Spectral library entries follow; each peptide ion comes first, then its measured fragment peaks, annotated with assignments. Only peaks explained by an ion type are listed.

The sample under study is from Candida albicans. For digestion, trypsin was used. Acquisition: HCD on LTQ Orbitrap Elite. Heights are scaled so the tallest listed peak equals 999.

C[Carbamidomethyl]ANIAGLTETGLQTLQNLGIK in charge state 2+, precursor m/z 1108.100
```text
x=346.120 y=999 (b3+),
x=232.076 y=601 (b2+),
x=431.212 y=354 (a4+),
x=459.205 y=316 (b4+),
x=1686.926 y=289 (y16+ iso1),
x=1285.745 y=271 (y12+),
x=228.136 y=245 (internal NI),
x=129.103 y=225 (y1-H2O+),
x=204.081 y=214 (a2+),
x=147.114 y=198 (y1+),
x=299.174 y=197 (internal ANI),
x=133.044 y=188 (a1+),
x=1685.936 y=188 (y16+),
x=544.352 y=163 (y5+),
x=317.220 y=160 (y3+),
x=886.539 y=160 (y8+),
x=1185.710 y=152 (y11+ iso1),
x=1184.706 y=144 (y11+),
x=200.141 y=137 (internal NI-CO),
x=570.243 y=122 (b6-NH3+),
x=171.113 y=117 (internal GL),
x=672.406 y=116 (y6+),
x=1415.789 y=115 (y13+ iso1),
x=1414.795 y=111 (y13+),
x=101.072 y=97 (Q immonium),
x=530.248 y=94 (b5+)
```
How sure: 0.99

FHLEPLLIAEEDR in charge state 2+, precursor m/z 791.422
```text
x=285.136 y=999 (b2+),
x=1055.580 y=570 (y9+),
x=1297.708 y=364 (y11+),
x=398.221 y=356 (b3+),
x=110.072 y=268 (H immonium),
x=175.120 y=235 (y1+),
x=257.141 y=233 (a2+),
x=1184.624 y=230 (y10+),
x=527.266 y=147 (b4+),
x=120.082 y=105 (F immonium),
x=251.151 y=88 (internal HL),
x=717.888 y=67 (y12++),
x=290.148 y=64 (y2+),
x=211.145 y=58 (internal PL),
x=619.270 y=57 (y5+),
x=732.356 y=56 (y6+),
x=215.141 y=54 (internal LE-CO),
x=324.230 y=52 (internal PLL),
x=223.157 y=52 (internal HL-CO),
x=845.444 y=45 (y7+),
x=183.151 y=37 (internal PL-CO),
x=958.517 y=36 (y8+),
x=499.272 y=35 (a4+),
x=419.193 y=33 (y3+),
x=243.135 y=32 (internal LE),
x=1166.613 y=28 (y10-H2O+)
```
How sure: 0.99

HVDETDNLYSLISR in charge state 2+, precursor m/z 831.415
```text
x=110.072 y=999 (H immonium),
x=209.141 y=900 (a2+),
x=237.136 y=560 (b2+),
x=1425.698 y=533 (y12+),
x=136.077 y=225 (Y immonium),
x=175.120 y=186 (y1+),
x=1524.768 y=166 (y13+),
x=965.548 y=135 (y8+),
x=1310.671 y=131 (y11+),
x=1181.627 y=114 (y10+),
x=352.163 y=99 (b3+),
x=334.153 y=91 (b3-H2O+),
x=738.418 y=89 (y6+),
x=1080.576 y=81 (y9+),
x=201.125 y=72 (internal SL),
x=822.409 y=66 (p-H2O++),
x=262.153 y=64 (y2+),
x=375.238 y=56 (y3+),
x=481.207 y=54 (b4+),
x=228.135 y=54 (internal NL),
x=1408.668 y=52 (y12-NH3+),
x=575.356 y=47 (y5+),
x=183.114 y=45 (internal SL-H2O),
x=488.321 y=43 (y4+),
x=1407.672 y=37 (y12-H2O+),
x=697.286 y=36 (b6+),
x=158.093 y=36 (y1-NH3+)
```
How sure: 0.99

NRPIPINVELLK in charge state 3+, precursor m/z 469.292
```text
x=481.291 y=999 (b4+),
x=453.296 y=281 (a4+),
x=715.439 y=190 (y6+),
x=147.114 y=171 (y1+),
x=343.163 y=170 (internal NVE),
x=129.103 y=168 (y1-H2O+),
x=289.675 y=125 (b5++),
x=260.198 y=101 (y2+),
x=271.153 y=99 (b2+),
x=130.087 y=93 (y1-NH3+),
x=254.127 y=83 (b2-NH3+),
x=502.328 y=75 (y4+),
x=373.283 y=66 (y3+),
x=691.429 y=53 (b6+),
x=601.396 y=53 (y5+),
x=663.434 y=53 (a6+),
x=342.204 y=45 (internal VEL),
x=368.206 y=42 (b3+),
x=805.473 y=42 (b7+),
x=325.189 y=38 (internal PIN),
x=828.525 y=37 (y7+),
x=484.316 y=30 (y4-H2O+),
x=698.411 y=27 (y6-NH3+)
```
How sure: 0.99

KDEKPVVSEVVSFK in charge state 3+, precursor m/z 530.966
```text
x=129.103 y=999 (y1-H2O+),
x=120.082 y=624 (F immonium),
x=147.114 y=591 (y1+),
x=130.087 y=341 (y1-NH3+),
x=381.216 y=260 (y3+),
x=795.429 y=252 (y7+),
x=102.056 y=191 (E immonium),
x=294.183 y=189 (y2+),
x=501.272 y=118 (b4+),
x=480.284 y=112 (y4+),
x=579.353 y=92 (y5+)
```
How sure: 0.99